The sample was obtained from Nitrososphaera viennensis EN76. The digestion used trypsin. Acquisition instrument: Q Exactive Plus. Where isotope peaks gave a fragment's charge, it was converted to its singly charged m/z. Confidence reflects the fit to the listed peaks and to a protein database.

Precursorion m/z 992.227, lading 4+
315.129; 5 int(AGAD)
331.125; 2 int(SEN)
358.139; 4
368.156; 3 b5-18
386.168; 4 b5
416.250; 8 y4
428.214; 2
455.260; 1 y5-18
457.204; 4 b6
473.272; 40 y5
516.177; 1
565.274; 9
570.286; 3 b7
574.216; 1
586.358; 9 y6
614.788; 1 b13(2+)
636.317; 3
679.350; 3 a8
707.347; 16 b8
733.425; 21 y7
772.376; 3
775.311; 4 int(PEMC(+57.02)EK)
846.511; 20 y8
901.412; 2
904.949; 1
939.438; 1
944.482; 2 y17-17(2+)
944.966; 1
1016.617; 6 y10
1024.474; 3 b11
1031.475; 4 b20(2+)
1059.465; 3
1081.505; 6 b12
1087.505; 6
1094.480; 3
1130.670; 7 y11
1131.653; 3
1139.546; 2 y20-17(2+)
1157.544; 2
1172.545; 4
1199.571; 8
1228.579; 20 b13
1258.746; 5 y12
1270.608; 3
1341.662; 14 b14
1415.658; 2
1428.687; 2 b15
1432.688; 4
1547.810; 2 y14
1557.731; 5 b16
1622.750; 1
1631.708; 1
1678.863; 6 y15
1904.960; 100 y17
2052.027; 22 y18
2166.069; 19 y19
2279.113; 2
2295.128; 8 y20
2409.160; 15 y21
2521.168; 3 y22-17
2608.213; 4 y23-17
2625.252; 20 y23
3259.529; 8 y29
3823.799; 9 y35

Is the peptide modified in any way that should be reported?
Yes. Present: carbamidomethylation on C24.

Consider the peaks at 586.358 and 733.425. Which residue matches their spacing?
Delta = 147.067; match: phenylalanine (F) (residue mass 147.068).

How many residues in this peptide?
37 residues.

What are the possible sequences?
AAGADAIHPGYGFLSENENFPEMC(+57.02)EKNGIIFIGPTAK, probability 0.98

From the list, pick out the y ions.
y4, y5, y6, y7, y8, y10, y11, y12, y14, y15, y17, y18, y19, y20, y21, y23, y29 and y35.

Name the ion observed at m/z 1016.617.
For m/z 1016.617, the assignment is y10: the last 10 residues (GIIFIGPTAK), charge 1+.